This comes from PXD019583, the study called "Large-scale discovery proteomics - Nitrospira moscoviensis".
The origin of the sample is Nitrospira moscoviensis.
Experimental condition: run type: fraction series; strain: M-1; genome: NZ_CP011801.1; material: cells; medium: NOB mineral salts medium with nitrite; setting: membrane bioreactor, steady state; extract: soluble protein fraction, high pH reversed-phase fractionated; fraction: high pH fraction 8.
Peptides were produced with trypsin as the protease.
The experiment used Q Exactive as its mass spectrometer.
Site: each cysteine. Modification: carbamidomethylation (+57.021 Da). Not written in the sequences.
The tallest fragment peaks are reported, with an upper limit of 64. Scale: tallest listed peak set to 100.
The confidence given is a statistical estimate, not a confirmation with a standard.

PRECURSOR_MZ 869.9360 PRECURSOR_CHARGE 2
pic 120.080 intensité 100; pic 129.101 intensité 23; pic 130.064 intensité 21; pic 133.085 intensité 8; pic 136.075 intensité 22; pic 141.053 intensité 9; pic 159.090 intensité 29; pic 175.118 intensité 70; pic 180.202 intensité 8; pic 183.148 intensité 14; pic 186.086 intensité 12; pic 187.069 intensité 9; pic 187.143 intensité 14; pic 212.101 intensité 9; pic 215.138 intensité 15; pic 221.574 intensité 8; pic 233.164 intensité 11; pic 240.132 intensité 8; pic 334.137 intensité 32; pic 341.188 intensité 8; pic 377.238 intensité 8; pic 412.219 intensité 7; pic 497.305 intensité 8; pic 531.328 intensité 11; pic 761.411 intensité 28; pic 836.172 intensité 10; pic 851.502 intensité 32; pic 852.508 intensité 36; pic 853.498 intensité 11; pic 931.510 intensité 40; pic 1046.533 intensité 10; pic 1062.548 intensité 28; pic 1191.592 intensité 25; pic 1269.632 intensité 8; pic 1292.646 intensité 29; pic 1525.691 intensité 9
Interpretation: ADFLTEMGLTESGLVR
Posterior probability: 99%
Modified residues: none | Monoisotopic mass: 1737.8607 Da | Share of listed intensity explained: 55% | Bonds covered: 9 of 15 | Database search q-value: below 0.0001 | Protein's organism: Nitrospira moscoviensis | Neutral mass: 1737.857 Da | Residues the ladder does not order: A1-D2, G8-L9, T10-E11, S12-V15
What each peak is:
- imm F, 120.080
- y1, 175.118
- b2, 187.069
- LT-CO internal, 187.143
- LT internal, 215.138
- b3, 334.137
- y5, 531.328
- y7, 761.411
- y9, 931.510
- y10, 1062.548
- y11, 1191.592
- y12, 1292.646